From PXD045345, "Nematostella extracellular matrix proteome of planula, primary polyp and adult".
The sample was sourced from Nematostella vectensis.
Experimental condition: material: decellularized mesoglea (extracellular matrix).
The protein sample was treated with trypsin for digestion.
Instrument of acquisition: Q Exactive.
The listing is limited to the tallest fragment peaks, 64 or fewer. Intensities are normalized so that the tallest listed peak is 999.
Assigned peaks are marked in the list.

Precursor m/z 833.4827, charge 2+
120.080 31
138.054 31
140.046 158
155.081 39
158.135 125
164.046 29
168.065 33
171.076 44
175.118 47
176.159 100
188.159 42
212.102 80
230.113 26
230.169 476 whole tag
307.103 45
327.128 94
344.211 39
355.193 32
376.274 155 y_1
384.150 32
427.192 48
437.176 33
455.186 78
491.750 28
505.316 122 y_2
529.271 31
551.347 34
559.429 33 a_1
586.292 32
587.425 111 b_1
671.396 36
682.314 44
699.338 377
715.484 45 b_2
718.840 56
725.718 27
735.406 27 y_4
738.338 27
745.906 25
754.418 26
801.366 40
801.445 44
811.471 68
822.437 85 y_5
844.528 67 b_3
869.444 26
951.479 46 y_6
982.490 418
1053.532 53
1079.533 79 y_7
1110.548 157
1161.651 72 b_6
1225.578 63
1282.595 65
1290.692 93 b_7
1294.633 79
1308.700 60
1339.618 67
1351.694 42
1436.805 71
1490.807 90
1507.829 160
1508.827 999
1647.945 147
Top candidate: (tmt)-K(tmt)QESTEEK(tmt)
Conf.: 0.99
Alternatives: nothing close
Formula: C63[13C]12H127N14[15N]3O24
Calculated mass: 1664.9554 Da
Mass error: -2.7 ppm
Intensity explained: 24%
Bonds covered: 6 of 7
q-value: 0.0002
Precursor neutral mass: 1664.951 Da
Order not shown by the fragments: T5-E6